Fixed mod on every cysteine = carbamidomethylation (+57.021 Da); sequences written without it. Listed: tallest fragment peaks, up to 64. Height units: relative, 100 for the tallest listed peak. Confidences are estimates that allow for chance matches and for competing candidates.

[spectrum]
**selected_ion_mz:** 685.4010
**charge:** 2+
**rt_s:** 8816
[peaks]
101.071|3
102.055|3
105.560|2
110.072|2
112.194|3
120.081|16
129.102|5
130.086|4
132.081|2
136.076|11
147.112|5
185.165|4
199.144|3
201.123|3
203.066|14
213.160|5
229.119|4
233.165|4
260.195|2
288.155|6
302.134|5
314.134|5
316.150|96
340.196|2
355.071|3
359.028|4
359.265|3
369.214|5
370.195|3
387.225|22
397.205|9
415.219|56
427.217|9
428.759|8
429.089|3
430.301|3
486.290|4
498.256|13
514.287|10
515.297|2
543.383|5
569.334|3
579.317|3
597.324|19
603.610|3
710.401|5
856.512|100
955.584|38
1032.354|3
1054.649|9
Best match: SDLVVPSELAVLK (confidence 99%)
Formula: C62H108N14O20 | Calculated monoisotopic mass: 1368.7864 Da | Precursor mass error: +0.7 ppm | Cleavages seen: 9 of 12 | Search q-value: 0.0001 | Precursor neutral mass: 1368.787 Da
Fragment assignments:
- 856.51: y8+
- 316.15: b3+
- 415.22: b4+
- 955.58: y9+
- 387.23: a4+
- 597.32: PSELAV internal
- 203.07: b2+
- 498.26: PSELA internal
- 514.29: b5+
- 427.22: PSEL internal
- 397.21: b4-H2O+
- 1054.65: y10+
- 428.76: y8++
- 288.16: a3+
- 129.10: y1-H2O+
- 213.16: LV internal
- 147.11: y1+
- 543.38: y5+
- 314.13: PSE internal
- 486.29: a5+
- 185.17: LV-CO internal
- 229.12: DL internal
- 130.09: y1-NH3+
- 430.30: y4+
- 102.06: imm(E)
- 201.12: DL-CO internal
- 359.27: y3+
- 199.14: VV internal
- 260.20: y2+

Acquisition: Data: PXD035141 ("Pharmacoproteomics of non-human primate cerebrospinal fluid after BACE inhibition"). The sample was sourced from Macaca mulatta. Sample conditions: material: cerebrospinal fluid. Protein cleavage by trypsin. Tandem mass spectra were obtained on Q Exactive by means of HCD fragmentation.